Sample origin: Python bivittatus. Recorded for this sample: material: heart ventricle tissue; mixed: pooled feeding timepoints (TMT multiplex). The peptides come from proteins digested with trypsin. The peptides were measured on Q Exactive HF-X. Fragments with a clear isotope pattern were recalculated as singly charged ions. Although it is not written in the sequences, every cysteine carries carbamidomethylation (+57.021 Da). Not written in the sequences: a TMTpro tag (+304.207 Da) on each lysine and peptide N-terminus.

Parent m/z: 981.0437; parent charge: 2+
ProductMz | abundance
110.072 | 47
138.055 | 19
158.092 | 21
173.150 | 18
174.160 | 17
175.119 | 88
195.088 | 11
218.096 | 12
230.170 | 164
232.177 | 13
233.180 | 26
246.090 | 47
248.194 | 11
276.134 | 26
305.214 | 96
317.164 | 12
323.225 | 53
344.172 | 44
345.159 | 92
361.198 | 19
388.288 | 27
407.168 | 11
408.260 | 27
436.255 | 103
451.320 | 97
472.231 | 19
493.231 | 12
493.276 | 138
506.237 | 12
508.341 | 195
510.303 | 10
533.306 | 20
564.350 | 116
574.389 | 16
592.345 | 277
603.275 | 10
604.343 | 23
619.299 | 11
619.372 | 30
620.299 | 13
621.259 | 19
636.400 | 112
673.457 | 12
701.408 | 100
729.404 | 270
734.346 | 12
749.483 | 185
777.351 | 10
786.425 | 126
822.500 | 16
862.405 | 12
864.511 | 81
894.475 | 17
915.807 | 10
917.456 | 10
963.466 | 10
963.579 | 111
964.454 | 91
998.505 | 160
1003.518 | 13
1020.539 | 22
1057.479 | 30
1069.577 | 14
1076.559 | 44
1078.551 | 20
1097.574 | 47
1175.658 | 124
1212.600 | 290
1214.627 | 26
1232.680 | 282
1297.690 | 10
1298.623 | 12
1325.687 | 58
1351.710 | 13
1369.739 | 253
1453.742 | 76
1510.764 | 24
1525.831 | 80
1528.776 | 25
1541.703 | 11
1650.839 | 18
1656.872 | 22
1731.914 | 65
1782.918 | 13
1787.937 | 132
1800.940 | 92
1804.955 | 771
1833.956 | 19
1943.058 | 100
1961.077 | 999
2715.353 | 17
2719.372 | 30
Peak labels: 451.320 y1 | 508.341 y2 | 636.400 y3 | 749.483 y4 | 864.511 y5 | 963.579 y6 | 1175.658 y8 | 1232.680 y9 | 1369.739 y10 | 1525.831 y12 | 436.255 b1 | 493.276 b2 | 592.345 b3 | 729.404 b4 | 786.425 b5 | 998.505 b7 | 1097.574 b8 | 1212.600 b9 | 1325.687 b10 | 1453.742 b11 | 1510.764 b12 | 619.372 y3-17 | 408.260 a1 | 564.350 a3 | 701.408 a4 | 1069.577 a8 | 1297.690 a10 | 1961.077 precursor | 195.088 int HG | 407.168 int HGPD | 110.072 immonium H | 305.214 whole tag
Ranking:
- MGVHGPDVDIQGK (very strong)
Modified residues: only the fixed ones | Chemical formula: C73[13C]14H143N19[15N]4O25S | Mass error: +1.6 ppm | Explained intensity: 64% | Bonds covered: 11 of 12 | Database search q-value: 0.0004 | Protein: LOW QUALITY PROTEIN: neuroblast differentiation-associated protein AHNAK-like (LOC103063636, A0A9F5N5L0) | Protein positions: 2105-2117 | Organism: Python bivittatus | Observed mass: 1960.073 Da | Order not fixed by the main ion series: P6-D7